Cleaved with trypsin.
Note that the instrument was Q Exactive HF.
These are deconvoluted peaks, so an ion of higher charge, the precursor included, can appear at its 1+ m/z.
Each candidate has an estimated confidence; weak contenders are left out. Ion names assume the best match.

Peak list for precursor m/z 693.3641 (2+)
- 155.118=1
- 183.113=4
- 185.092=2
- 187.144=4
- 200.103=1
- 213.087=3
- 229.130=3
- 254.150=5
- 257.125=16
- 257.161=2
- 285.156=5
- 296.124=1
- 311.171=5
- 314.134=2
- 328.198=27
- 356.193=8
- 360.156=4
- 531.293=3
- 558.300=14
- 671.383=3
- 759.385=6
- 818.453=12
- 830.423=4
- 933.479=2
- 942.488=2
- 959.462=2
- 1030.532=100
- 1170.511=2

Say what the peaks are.
m/z 1030.532: y9
m/z 328.198: a5
m/z 257.125: b4
m/z 558.300: y5
m/z 818.453: y7
m/z 356.193: b5
m/z 254.150: GVP internal
m/z 285.156: GAGV internal
m/z 360.156: PDF internal
m/z 213.087: PD internal
m/z 229.130: a4
m/z 671.383: y6
m/z 185.092: PS internal
m/z 933.479: y8
m/z 200.103: b3

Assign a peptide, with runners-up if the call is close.
AGAGVPDFLPSAQR - very high, 99%

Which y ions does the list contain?
y5, y6, y7, y8 and y9.